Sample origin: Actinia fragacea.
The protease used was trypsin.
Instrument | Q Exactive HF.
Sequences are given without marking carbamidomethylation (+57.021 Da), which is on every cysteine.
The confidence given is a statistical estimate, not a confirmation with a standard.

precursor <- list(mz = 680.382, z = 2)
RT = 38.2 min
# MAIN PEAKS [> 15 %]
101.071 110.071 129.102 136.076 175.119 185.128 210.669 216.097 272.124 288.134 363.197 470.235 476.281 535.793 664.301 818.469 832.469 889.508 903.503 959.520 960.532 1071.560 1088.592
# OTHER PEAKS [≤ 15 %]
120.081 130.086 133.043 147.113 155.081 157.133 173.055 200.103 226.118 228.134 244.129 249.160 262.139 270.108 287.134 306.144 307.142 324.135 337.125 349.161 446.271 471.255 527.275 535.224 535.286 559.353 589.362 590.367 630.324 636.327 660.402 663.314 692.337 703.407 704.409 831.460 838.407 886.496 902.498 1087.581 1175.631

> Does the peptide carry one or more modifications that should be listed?
The answer is no.

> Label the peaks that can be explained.
175.119	y1 +R
446.271	y4 +SAI
559.353	y5 +L
660.402	y6 +T
818.469	y8 +GT
889.508	y9 +A
960.532	y10 +A
1088.592	y11 +Q
1175.631	y12 +S
185.128	b2 +LA
471.255	b5 +SQA
535.793	y11-H2O²⁺
157.133	a2
200.103	internal-AAG
287.134	internal-ASQ
101.071	imm(Q)

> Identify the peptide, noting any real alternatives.
LASQAAGTTLSAIR 99%

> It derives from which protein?
HECT-type E3 ubiquitin transferase (LOC116295572, A0A6P8HSC6, Actinia tenebrosa), residues 152 to 165.

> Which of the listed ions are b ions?
b2 and b5.